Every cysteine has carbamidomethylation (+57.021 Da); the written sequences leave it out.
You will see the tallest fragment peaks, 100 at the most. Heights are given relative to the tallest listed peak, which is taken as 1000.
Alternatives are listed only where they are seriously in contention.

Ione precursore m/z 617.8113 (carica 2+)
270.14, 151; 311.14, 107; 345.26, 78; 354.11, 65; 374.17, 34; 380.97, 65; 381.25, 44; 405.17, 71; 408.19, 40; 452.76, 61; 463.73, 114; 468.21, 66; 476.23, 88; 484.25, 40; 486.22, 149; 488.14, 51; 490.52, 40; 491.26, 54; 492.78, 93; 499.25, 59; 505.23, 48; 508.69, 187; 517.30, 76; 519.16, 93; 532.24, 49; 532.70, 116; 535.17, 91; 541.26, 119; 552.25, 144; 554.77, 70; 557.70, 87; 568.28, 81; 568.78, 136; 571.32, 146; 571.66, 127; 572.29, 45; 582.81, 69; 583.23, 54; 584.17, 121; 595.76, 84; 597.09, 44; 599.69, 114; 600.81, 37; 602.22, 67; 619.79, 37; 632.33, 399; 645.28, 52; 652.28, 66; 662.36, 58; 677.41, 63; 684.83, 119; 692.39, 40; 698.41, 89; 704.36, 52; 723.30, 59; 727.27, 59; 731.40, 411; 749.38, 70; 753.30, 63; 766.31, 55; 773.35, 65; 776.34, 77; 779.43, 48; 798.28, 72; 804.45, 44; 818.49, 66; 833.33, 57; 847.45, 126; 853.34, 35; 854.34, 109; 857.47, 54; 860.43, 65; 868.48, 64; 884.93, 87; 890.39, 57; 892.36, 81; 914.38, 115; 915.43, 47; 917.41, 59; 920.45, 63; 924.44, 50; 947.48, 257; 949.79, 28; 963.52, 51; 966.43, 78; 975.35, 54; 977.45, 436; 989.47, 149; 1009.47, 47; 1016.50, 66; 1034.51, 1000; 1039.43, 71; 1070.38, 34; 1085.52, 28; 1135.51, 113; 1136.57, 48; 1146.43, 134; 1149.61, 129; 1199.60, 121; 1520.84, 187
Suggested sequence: VTSSEVN(+0.98)GDVVK
Match probability: 99%
Formula: C51H87N13O22 | Theoretical neutral mass: 1233.6089 Da | Intensity explained: 28% | Cleavages seen: 8 of 11 | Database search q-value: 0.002 | Stretches of unproven order: G8-D9, V10-K12
Ions assigned: 270.14 = b3-H2O+, 345.26 = y3+, 486.22 = b5-H2O+, 517.30 = y5+, 568.28 = y11++, 632.33 = y6+, 731.40 = y7+, 860.43 = y8+, 890.39 = b9+, 947.48 = y9+, 1016.50 = y10-H2O+, 1034.51 = y10+

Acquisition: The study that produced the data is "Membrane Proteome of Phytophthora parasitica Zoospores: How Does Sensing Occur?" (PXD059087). Sample organism: Phytophthora nicotianae. Sample details: material: zoospore flagella membrane fraction; time: zoospore stage; medium: V8 liquid medium, then 2% water agar for 7 days, zoospores released in water; extract: membrane-enriched (Mem-PER), SDS-PAGE gel band in-gel tryptic digest. Digestion: trypsin. Mass spectrometer: timsTOF Pro.